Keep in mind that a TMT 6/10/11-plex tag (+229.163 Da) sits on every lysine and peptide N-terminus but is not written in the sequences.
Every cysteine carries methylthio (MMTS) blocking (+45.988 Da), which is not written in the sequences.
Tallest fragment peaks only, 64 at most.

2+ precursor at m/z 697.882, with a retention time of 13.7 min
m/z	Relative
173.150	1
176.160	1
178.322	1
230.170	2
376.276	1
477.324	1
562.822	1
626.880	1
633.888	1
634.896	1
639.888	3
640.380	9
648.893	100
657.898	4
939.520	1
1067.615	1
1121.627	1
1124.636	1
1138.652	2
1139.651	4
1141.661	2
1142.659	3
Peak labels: y1 +K at 376.276 | y2 +T at 477.324 | parent-H3PO4++ at 648.893 | whole tag at 230.170
Sequence: S[+79.9663]REVHTK
Posterior probability: 90%
Alternatives: -
Modified residues: phosphorylation on S1 | Theoretical neutral mass: 1393.7485 Da | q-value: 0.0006 | Neutral mass: 1393.749 Da | Order not shown by the fragments: S1-H5

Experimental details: Sample from Mus musculus. Sample details: strain: C57BL/6J; material: quadriceps muscle; extract: TiO2 phosphopeptide enrichment (acetyl-lysine flow-through); sex: male; mixed groups: young, aged, aged + Corylin, pooled reference. Protease: trypsin. Source instrument: Orbitrap Fusion Lumos.